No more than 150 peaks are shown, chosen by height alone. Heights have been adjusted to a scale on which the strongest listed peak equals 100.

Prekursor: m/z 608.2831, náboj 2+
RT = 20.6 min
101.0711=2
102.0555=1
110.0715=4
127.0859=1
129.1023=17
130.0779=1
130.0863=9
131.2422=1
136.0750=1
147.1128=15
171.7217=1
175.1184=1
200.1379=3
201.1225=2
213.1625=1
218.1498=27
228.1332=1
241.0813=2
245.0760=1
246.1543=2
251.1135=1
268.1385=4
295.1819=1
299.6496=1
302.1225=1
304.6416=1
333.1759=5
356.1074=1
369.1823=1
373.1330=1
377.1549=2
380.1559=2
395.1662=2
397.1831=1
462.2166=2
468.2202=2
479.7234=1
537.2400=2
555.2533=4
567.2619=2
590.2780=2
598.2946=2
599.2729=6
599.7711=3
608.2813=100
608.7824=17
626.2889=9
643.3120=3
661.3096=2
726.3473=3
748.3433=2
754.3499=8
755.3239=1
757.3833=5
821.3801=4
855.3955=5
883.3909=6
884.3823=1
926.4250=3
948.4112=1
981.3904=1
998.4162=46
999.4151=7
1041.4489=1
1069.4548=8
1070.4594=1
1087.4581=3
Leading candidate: (-17.03)-QREASAQEDAK - firm, 99%
Mods: cyclisation to pyroglutamate on the N-terminus
Formula: C48H78N16O21
Mass error: -0.9 ppm
Bond coverage: 9 of 10
Protein: Endoplasmic reticulum metallopeptidase 1 (Ermp1, Q3UVK0)
Residues: 30-40
Interpreted peaks: precursor^2+ at 608.2813, b9 at 998.4162, y2 at 218.1498, precursor^2+ isotope at 608.7824, y1-H2O at 129.1023, y1 at 147.1128, b6 at 626.2889, y1-NH3 at 130.0863, b10 at 1069.4548, b7 at 754.3499, b9 isotope at 999.4151, precursor-H2O^2+ at 599.2729, b8 at 883.3909, y3 at 333.1759, a8 at 855.3955, b5 at 555.2533, b2 at 268.1385, precursor-H2O^2+ isotope at 599.7711, a7 at 726.3473, y2-H2O at 200.1379, a6 at 598.2946, y7 at 748.3433, b3-NH3 at 380.1559, b5-H2O at 537.2400, y4 at 462.2166, y2-NH3 at 201.1225, b4 at 468.2202, immonium Q at 101.0711, y6 at 661.3096, y5 at 590.2780, ED internal at 245.0760, b10 isotope at 1070.4594, b6-H2O^2+ at 304.6416, b3 at 397.1831, b2-NH3 at 251.1135, b9-NH3 at 981.3904, QED internal at 373.1330, immonium E at 102.0555

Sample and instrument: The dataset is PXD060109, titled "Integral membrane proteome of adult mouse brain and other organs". Source organism: Mus musculus. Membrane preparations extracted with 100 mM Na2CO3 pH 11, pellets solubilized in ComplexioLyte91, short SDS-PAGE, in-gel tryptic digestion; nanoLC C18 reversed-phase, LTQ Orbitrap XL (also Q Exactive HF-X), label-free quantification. Sample conditions: genotype: wild type; material: skeletal muscle; extract: integral membrane fraction (carbonate-extracted); time: adult. The digestion used trypsin.